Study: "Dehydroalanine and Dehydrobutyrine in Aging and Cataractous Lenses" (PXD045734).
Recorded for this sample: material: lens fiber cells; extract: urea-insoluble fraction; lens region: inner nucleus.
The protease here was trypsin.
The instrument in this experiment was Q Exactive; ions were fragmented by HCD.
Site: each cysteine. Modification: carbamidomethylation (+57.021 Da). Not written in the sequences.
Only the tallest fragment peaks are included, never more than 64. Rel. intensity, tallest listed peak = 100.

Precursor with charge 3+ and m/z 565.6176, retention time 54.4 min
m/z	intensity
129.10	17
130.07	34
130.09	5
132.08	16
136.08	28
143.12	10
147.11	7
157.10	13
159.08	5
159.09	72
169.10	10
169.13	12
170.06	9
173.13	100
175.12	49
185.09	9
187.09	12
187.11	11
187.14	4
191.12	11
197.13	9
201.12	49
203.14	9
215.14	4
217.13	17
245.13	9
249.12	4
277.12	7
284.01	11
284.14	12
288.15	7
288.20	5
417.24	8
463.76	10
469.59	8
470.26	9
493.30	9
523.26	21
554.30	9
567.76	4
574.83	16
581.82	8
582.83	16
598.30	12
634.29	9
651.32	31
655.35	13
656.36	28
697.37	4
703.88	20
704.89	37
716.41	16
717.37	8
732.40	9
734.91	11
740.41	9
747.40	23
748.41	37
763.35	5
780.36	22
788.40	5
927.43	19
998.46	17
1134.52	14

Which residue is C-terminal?
R (arginine).

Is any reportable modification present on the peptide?
Negative.

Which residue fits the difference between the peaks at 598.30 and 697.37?
The match is valine (V): gap 99.07, residue mass 99.07.

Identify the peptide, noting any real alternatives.
VSAGPWVAFEQSNFR
Conf.: firm, 99%
Not ruled out: n/a

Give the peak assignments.
159.09 is imm(W) | 175.12 is y1 | 651.32 is y5 | 780.36 is y6 | 523.26 is y4 | 927.43 is y7 | 998.46 is y8 | 598.30 is b6 | 187.11 is b2 | 169.10 is b2-H2O | 634.29 is y5-NH3 | 697.37 is b7

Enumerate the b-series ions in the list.
b2, b6 and b7.

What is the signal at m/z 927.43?
It is y7 at m/z 927.43: the last 7 residues (FEQSNFR), charge 1+.